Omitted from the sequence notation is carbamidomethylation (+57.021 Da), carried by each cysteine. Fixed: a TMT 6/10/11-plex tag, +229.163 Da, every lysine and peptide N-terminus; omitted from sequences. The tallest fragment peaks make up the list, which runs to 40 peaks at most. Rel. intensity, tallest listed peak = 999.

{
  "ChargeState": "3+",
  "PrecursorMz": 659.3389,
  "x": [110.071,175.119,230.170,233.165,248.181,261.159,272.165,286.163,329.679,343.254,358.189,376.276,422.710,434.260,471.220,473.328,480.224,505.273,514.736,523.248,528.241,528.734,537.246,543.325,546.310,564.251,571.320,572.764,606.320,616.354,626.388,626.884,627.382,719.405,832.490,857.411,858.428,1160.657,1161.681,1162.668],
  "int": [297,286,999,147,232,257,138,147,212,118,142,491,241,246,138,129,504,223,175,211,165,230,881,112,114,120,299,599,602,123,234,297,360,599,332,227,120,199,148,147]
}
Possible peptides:
1) GFHSGEDNALITTAASR, probability 0.99
Molecular formula: C81[13C]4H135N24[15N]O29 | Calculated monoisotopic mass: 1974.9962 Da | Intensity explained: 66% | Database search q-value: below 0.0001 | Order taken from the database: G1-F2, T13-S16
Marked peaks: 230.170 = cleaved tag; 537.246 = b8²⁺; 606.320 = y6; 572.764 = b9²⁺; 719.405 = y7; 480.224 = b7²⁺; 832.490 = y8; 571.320 = b3; 110.071 = Imm-H; 175.119 = y1; 434.260 = b2; 422.710 = b6²⁺; 528.734 = b8-NH3²⁺; 505.273 = y5; 329.679 = b4²⁺; 528.241 = b8-H2O²⁺; 286.163 = b3²⁺; 358.189 = b5²⁺; 471.220 = b7-H2O²⁺; 564.251 = b9-NH3²⁺; 543.325 = a3

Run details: Sample from Rattus norvegicus. Conditions of this sample: strain: INS-1E; material: cell lysate; medium: Krebs-Ringer bicarbonate HEPES buffer; multiplexed conditions: high glucose 16.7 mM and low glucose 2.5 mM at 5, 30 and 60 min. Digested with trypsin. Instrument of acquisition: LTQ Orbitrap Elite.